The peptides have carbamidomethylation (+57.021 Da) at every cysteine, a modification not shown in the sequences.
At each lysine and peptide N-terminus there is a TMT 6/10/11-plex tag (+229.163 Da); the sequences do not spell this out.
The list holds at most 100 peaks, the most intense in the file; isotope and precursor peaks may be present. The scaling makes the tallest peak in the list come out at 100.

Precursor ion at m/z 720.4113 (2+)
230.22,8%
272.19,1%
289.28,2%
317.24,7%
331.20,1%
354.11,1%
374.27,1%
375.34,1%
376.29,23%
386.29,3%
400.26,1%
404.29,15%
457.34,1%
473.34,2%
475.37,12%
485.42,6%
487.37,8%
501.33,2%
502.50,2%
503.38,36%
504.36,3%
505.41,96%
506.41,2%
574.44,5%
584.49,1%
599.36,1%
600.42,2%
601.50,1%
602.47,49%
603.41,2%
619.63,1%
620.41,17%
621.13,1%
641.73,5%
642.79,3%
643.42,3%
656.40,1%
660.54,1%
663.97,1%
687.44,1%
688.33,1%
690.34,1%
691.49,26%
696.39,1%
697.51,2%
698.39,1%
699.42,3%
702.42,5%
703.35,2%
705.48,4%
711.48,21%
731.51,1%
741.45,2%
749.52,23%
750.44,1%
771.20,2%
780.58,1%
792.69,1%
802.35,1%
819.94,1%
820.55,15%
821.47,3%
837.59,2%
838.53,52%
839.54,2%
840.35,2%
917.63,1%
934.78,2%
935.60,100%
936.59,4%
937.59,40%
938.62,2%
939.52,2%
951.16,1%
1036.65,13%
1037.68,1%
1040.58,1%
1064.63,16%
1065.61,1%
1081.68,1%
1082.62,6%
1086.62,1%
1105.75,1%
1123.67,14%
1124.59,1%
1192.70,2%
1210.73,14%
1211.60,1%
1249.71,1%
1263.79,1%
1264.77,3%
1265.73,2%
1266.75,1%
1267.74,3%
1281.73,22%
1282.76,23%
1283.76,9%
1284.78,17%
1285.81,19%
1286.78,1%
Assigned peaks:
y2 +EK 505.41
y3 +D 620.41
y4 +A 691.49
y5 +F 838.53
y6 +V 937.59
y7 +V 1036.65
y8 +S 1123.67
b1 +S 317.24
b2 +S 404.29
b3 +V 503.38
b4 +V 602.47
b5 +F 749.52
b6 +A 820.55
b7 +D 935.60
b8 +E 1064.63
y2-H2O 487.37
b2-H2O 386.29
b3-H2O 485.42
a1 289.28
a3 475.37
a4 574.44
a2 or y1 376.29
p-H2O++ 711.48
b3 M+1 504.36
y2 M+1 506.41
b5 M+1 750.44
y5 M+1 839.54
b7 M+1 936.59
y6 M+1 938.62
y7 M+1 1037.68
b8 M+1 1065.61
y8 M+1 1124.59
Proposed peptide: SSVVFADEK [0.99]
Mods: only the fixed ones; Elemental formula: C59[13C]8H108N12[15N]2O20; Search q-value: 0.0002; Taxon: Homo sapiens; Order not shown by the fragments: none

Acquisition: The sample comes from Homo sapiens. Sample conditions: run type: fraction series; strain: Jurkat; material: cells; health: T-cell acute lymphoblastic leukemia cell line; time: 4 hours; tmt channels: vehicle (DMSO) x3, ALV1 1 µM, ALV2 1 µM; fraction: 16. Protease: trypsin. Acquisition: CID on Orbitrap Fusion Lumos. Fragments were measured at unit resolution, so match them within 0.5 m/z.